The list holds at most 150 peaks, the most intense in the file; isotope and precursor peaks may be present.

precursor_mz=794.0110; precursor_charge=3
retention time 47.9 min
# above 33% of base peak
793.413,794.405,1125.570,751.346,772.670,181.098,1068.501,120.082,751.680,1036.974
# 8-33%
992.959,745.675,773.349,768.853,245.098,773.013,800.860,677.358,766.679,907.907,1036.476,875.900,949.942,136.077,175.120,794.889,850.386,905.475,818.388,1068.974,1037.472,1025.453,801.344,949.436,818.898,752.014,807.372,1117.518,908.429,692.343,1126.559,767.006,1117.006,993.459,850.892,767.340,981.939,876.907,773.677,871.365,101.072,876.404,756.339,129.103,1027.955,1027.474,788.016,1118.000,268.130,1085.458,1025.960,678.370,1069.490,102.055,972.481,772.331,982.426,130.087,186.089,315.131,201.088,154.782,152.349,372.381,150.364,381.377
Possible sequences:
- M[Oxidation]PSSFDVTERDLDDM[Oxidation]TFGER, probability 0.90
Modified residues: oxidation on M1 and oxidation on M15
Elemental formula: C98H150N26O39S2
Theoretical neutral mass: 2378.9995 Da
Error: +4.9 ppm
Backbone bonds with an ion: 9 of 19
Protein match: Respiratory supercomplex factor 1, mitochondrial (RCF1, Q03713)
Species: Saccharomyces cerevisiae
Precursor neutral mass: 2379.011 Da
Order not fixed by the main ion series: S3-F5, T8-D13, M15-F17, G18-E19
Fragment ions: 181.098 -> y3^2; 120.082 -> immonium F; 768.853 -> y13-CH4SO^2; 245.098 -> b2; 800.860 -> y13^2; 907.907 -> y15^2; 875.900 -> y15-CH4SO^2; 175.120 -> y1; 850.386 -> y14^2; 818.388 -> y14-CH4SO^2; 807.372 -> y7-CH4SO; 1117.518 -> y19^2 iso1; 692.343 -> y6-CH4SO; 1117.006 -> y19^2; 850.892 -> y14^2 iso1; 876.907 -> y15-CH4SO^2 iso2; 871.365 -> y7; 876.404 -> y15-CH4SO^2 iso1; 756.339 -> y6; 788.016 -> precursor-H2O^3; 268.130 -> b3-CH4SO; 102.055 -> immonium E

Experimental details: Taxonomy: Saccharomyces cerevisiae. Sample details: material: mitochondria; genotype: wild type; method: Orbitrap Exploris 480, DDA positive mode. The protease used was trypsin. Which fragmentation method? HCD.